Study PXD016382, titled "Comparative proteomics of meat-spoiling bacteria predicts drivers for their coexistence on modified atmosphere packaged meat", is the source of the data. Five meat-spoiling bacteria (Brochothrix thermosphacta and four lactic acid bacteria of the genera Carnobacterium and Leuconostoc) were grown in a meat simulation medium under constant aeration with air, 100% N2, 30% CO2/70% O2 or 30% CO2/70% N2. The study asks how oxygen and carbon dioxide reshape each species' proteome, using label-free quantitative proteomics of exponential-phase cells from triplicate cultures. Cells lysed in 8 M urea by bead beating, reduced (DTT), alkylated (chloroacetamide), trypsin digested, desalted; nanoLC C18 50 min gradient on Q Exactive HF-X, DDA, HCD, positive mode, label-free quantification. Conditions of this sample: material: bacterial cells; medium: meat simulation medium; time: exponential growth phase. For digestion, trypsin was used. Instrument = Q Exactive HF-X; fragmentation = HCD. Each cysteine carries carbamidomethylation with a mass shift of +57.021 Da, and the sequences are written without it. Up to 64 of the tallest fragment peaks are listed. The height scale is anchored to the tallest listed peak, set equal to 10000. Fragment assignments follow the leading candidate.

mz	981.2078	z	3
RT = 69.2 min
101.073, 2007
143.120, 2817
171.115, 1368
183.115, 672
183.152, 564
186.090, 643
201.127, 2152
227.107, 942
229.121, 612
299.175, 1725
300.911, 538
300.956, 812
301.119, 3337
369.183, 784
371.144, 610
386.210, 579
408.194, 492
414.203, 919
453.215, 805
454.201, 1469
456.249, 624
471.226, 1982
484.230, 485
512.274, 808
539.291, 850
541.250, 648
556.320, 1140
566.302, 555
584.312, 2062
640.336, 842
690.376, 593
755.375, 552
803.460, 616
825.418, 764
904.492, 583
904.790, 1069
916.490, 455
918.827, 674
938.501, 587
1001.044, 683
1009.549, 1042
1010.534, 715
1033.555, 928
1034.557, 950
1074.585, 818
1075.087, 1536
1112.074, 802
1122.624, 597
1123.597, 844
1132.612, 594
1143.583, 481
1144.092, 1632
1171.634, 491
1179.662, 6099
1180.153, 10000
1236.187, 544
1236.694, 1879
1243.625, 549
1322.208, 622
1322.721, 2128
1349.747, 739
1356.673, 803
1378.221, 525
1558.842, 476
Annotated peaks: 512.274 = y4+, 640.336 = y6+ +GA, 825.418 = y8+ +AN, 938.501 = y9+ +L, 1009.549 = y10+ +A, 1122.624 = y11+ +I, 1001.044 = y19++, 1074.585 = y20++ +F, 1179.662 = y22++ +PI, 1236.187 = y23++ +I, 1322.208 = y25++ +GD, 171.115 = b2+ +GI, 299.175 = b3+ +Q, 471.226 = b5+ +GD, 584.312 = b6+ +I, 1180.153 = b23++, 369.183 = y7-NH3++, 453.215 = b5-H2O+, 454.201 = b5-NH3+, 566.302 = b6-H2O+, 1171.634 = b23-NH3++, 143.120 = a2+, 186.090 = internal QG, 201.127 = internal DI-CO, 229.121 = internal DI, 301.119 = internal QGD, 414.203 = internal IQGD, 101.073 = imm. Q, 1075.087 = y20++ isotope
Call: GIQGDIPIFGICLGHQLIALANGATTYK, probability 0.90
PTMs: only the fixed ones
Monoisotopic mass: 2940.5531 Da
Precursor error: +16.4 ppm
Cleavages seen: 13 of 27
From protein: Carbamoyl phosphate synthase small chain (pyrAA, A0A1D2JX70)
Measured neutral mass: 2940.602 Da